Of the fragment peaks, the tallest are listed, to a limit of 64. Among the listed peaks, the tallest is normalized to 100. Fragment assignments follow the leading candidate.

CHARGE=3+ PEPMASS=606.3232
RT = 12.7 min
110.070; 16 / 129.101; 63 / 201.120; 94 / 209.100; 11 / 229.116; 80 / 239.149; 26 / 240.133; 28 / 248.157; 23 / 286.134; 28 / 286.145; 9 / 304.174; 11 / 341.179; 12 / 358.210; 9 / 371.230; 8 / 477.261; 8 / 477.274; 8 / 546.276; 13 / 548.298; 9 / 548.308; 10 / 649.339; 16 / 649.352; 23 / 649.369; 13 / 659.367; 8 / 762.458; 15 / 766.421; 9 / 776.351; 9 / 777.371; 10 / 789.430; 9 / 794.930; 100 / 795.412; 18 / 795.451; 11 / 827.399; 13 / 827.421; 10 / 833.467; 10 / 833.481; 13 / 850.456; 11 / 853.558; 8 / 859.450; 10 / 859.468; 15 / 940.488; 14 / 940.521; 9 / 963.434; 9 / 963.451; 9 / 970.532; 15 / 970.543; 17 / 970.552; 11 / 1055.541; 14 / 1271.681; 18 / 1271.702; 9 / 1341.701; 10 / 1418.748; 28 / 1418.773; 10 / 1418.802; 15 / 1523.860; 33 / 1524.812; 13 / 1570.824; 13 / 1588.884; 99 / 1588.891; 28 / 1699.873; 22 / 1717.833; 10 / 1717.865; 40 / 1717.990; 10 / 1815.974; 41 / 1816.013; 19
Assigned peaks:
y2 +KT 248.16
y4 +TQ 477.26
y5 +A 548.31
y6 +T 649.35
y7 +I 762.46
y8 +A 833.47
y9 +H 970.53
y12 +TTV 1271.70
y13 +M[Oxidation] 1418.75
y14 2+ +L 766.42
y15 +G 1588.88
y15 2+ 794.93
y16 +E 1717.87
y16 2+ 859.45
b2 +VE 229.12
b3 +G 286.15
b5 +LM[Oxidation] 546.28
b10 1055.54
y3-H2O 358.21
y15-H2O 1570.82
y16-H2O 1699.87
y16-H2O 2+ 850.46
a2 201.12
imm(H) 110.07
Sequence: VEGLM[Oxidation]TTVHAITATQKT [confident]
Theoretical neutral mass: 1815.9400 Da
Intensity explained: 52%
Backbone bonds with an ion: 12 of 16
Source protein: Glyceraldehyde-3-phosphate dehydrogenase (GAPDH, P04406)
Residues: 171-187
Measured neutral mass: 1815.948 Da
Residues the ladder does not order: T6-V8, T14-Q15, K16-T17

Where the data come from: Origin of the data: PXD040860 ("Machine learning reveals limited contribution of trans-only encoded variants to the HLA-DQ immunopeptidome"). The biological material was derived from Homo sapiens. Sample conditions: run type: fraction series; strain: IHW09060; material: HLA-homozygous B lymphoblastoid cells; medium: RPMI with 15% fetal bovine serum and sodium pyruvate; extract: HLA-DQ-bound peptides (SPVL3 antibody affinity eluate); fraction: RP-HPLC fraction 21. There was no protease digestion in this experiment. Spectra were acquired on TripleTOF 5600.